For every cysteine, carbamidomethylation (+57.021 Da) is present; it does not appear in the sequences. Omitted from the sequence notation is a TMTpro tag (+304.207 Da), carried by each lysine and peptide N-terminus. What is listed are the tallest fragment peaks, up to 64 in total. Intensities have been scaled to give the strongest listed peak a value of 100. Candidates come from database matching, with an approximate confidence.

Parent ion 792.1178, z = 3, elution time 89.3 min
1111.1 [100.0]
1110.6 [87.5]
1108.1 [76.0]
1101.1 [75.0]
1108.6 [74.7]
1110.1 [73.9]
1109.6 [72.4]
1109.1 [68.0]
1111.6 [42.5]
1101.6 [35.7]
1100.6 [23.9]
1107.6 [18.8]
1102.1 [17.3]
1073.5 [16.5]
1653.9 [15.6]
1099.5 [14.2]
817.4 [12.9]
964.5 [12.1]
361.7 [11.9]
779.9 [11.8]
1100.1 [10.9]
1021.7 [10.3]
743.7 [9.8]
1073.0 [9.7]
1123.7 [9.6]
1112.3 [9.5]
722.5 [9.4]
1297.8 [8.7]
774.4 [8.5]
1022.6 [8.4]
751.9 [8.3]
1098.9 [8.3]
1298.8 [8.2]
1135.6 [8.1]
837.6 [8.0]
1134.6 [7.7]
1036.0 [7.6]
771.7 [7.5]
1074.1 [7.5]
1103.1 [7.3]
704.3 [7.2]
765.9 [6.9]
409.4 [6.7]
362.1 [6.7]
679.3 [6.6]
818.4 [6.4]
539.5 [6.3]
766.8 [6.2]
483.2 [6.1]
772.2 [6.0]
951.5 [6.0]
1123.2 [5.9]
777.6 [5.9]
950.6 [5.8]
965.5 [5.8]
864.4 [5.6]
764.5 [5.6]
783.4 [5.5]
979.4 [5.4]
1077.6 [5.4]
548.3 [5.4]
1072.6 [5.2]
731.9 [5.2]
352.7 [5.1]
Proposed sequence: NNNGLFLYLALDKDR
Estimated confidence: fairly high, 90%
Mods: only the fixed ones
Mass error: +0.6 ppm
Backbone bonds with an ion: 10 of 14
From protein: Uncharacterized protein (KY5_3264, A0A291Q9I1)
Location: 91-105
Protein's organism: Streptomyces formicae
Neutral mass: 2373.332 Da
Stretches of unproven order: N1-N3, G4-L5, K13-D14
Annotation:
1111.1 [100.0] "n/a"
1110.6 [87.5] "n/a"
1108.1 [76.0] "n/a"
1101.1 [75.0] "n/a"
1108.6 [74.7] "n/a"
1110.1 [73.9] "n/a"
1109.6 [72.4] "n/a"
1109.1 [68.0] "n/a"
1111.6 [42.5] "n/a"
1101.6 [35.7] "n/a"
1100.6 [23.9] "b14²⁺"
1107.6 [18.8] "n/a"
1102.1 [17.3] "n/a"
1073.5 [16.5] "n/a"
1653.9 [15.6] "y11-NH3"
1099.5 [14.2] "n/a"
817.4 [12.9] "b5"
964.5 [12.1] "b6"
361.7 [11.9] "y3²⁺"
779.9 [11.8] "y10²⁺"
1100.1 [10.9] "n/a"
1021.7 [10.3] "y6"
743.7 [9.8] "n/a"
1073.0 [9.7] "n/a"
1123.7 [9.6] "n/a"
1112.3 [9.5] "n/a"
722.5 [9.4] "y3"
1297.8 [8.7] "y8"
774.4 [8.5] "n/a"
1022.6 [8.4] "y6 M+1"
751.9 [8.3] "n/a"
1098.9 [8.3] "n/a"
1298.8 [8.2] "y8 M+1"
1135.6 [8.1] "n/a"
837.6 [8.0] "y4"
1134.6 [7.7] "y7"
1036.0 [7.6] "n/a"
771.7 [7.5] "n/a"
1074.1 [7.5] "n/a"
1103.1 [7.3] "n/a"
704.3 [7.2] "n/a"
765.9 [6.9] "n/a"
409.4 [6.7] "n/a"
362.1 [6.7] "n/a"
679.3 [6.6] "n/a"
818.4 [6.4] "b5 M+1"
539.5 [6.3] "b7²⁺"
766.8 [6.2] "n/a"
483.2 [6.1] "n/a"
772.2 [6.0] "n/a"
951.5 [6.0] "n/a"
1123.2 [5.9] "n/a"
777.6 [5.9] "n/a"
950.6 [5.8] "y5"
965.5 [5.8] "b6 M+1"
864.4 [5.6] "y12²⁺"
764.5 [5.6] "n/a"
783.4 [5.5] "n/a"
979.4 [5.4] "n/a"
1077.6 [5.4] "b7"
548.3 [5.4] "n/a"
1072.6 [5.2] "n/a"
731.9 [5.2] "n/a"
352.7 [5.1] "n/a"

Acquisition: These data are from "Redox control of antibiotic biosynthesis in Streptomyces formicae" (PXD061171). The analysed material came from Streptomyces formicae. Recorded for this sample: material: whole-cell biomass; medium: SFM agar; time: 5 days growth. The digestion used trypsin. These are CID spectra acquired on Orbitrap Eclipse. Fragment tolerance: 0.5 m/z.